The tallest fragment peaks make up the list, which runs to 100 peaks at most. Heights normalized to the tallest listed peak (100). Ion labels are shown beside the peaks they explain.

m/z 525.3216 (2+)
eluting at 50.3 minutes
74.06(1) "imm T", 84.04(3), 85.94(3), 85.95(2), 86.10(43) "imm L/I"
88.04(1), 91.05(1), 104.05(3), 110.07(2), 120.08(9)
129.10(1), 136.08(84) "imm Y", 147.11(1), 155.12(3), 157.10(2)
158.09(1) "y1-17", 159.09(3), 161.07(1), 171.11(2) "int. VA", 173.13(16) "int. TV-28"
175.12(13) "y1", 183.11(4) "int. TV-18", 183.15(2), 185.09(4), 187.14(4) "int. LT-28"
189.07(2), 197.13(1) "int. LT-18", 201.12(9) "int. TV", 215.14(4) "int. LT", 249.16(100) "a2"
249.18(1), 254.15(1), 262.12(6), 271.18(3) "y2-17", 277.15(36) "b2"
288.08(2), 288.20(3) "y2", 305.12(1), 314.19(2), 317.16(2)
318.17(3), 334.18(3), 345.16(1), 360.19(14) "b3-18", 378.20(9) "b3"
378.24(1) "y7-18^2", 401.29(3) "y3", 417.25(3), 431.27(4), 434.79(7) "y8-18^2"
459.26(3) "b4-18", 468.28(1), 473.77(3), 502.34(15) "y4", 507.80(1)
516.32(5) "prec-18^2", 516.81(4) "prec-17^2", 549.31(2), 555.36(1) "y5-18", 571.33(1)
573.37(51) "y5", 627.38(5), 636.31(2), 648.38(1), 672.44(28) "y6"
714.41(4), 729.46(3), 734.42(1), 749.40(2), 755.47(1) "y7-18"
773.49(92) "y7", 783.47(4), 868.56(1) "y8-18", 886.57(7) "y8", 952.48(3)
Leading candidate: YLTVATILR
Est. probability: 0.99
Calculated mass: 1048.6281 Da
Intensity explained: 84%
Backbone bonds with an ion: 8 of 8
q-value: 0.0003
From protein: Tubulin beta chain (PSYICH_LOCUS1766, A0A9P0CFZ7)
Precursor neutral mass: 1048.629 Da
Order taken from the database: none

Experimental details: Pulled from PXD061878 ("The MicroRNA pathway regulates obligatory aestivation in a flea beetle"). The sample analysed here came from Psylliodes chrysocephalus. Recorded for this sample: material: whole body, adult females (pool of 4). The digesting enzyme was trypsin. The fragmentation method was HCD, and the measurements were made on Q Exactive.